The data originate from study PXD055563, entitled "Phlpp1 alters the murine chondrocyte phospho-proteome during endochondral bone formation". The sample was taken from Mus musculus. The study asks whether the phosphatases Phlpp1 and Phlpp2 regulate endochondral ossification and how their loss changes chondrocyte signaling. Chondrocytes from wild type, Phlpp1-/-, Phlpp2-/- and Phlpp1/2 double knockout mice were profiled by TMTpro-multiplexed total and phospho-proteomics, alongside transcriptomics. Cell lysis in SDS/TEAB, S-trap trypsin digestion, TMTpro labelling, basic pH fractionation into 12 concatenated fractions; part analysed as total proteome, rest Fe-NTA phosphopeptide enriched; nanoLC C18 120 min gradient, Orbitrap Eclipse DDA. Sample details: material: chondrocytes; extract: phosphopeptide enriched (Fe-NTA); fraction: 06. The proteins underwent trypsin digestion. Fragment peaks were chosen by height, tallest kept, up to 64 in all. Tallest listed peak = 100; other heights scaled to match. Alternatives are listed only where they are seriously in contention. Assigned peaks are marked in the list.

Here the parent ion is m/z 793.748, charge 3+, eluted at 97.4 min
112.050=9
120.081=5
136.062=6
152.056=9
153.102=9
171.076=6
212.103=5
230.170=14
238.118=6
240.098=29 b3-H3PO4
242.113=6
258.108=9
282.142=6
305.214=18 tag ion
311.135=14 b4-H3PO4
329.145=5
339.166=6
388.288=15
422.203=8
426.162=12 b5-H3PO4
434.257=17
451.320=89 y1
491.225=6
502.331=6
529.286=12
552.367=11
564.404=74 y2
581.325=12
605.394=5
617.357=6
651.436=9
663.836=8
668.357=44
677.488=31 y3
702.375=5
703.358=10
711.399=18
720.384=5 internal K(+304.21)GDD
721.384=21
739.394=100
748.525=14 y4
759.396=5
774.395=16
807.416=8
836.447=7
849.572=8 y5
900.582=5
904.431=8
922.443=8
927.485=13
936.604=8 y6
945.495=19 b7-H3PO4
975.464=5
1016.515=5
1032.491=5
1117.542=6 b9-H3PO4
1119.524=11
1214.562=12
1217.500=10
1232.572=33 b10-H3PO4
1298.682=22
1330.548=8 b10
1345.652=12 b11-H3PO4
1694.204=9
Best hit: (+42.01)-AS(+79.97)GADSK(+304.21)GDDLSTAILK(+304.21) (fair, 80%) / (+42.01)-ASGADS(+79.97)K(+304.21)GDDLSTAILK(+304.21) (speculative, 20%)
The doubt is over which residue is modified.
Protein match: Transitional endoplasmic reticulum ATPase (Vcp, Q01853) | Position in protein: 2-18